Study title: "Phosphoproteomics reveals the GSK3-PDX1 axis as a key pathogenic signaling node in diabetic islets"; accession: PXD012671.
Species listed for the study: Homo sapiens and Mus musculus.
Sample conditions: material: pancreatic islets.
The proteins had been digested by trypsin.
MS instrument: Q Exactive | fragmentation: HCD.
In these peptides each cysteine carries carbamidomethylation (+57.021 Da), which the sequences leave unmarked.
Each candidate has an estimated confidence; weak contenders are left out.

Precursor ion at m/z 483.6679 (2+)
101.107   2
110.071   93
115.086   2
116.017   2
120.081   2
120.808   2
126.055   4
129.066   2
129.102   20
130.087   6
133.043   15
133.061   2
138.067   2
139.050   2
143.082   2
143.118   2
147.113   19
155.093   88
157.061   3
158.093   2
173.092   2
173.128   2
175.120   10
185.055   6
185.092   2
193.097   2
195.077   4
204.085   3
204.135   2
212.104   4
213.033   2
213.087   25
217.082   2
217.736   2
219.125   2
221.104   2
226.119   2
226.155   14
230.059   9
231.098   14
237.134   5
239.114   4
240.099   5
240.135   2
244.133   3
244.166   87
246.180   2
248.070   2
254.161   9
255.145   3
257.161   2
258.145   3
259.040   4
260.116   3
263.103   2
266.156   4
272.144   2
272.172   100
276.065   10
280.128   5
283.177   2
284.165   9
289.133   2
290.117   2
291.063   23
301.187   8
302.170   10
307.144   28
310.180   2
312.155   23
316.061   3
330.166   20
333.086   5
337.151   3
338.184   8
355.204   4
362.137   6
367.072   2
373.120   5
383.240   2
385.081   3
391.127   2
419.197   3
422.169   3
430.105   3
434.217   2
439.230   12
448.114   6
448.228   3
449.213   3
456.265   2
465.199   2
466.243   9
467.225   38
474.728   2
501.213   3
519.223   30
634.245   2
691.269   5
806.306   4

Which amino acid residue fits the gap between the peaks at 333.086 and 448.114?
The gap is 115.028, which matches aspartate (D), residue mass 115.027.

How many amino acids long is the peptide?
Residues: 8.

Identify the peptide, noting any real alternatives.
1. CDGDPDCK (almost certain, 99%)

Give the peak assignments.
mz,ion
147.113,y1+
307.144,y2+
422.169,y3+
519.223,y4+
260.116,y4++
634.245,y5+
691.269,y6+
806.306,y7+
276.065,b2+
333.086,b3+
448.114,b4+
129.102,y1-H2O+
130.087,y1-NH3+
289.133,y2-H2O+
290.117,y2-NH3+
501.213,y4-H2O+
430.105,b4-H2O+
133.043,a1+
248.070,a2+
101.107,imm K

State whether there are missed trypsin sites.
No missed sites.

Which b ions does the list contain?
b2, b3 and b4.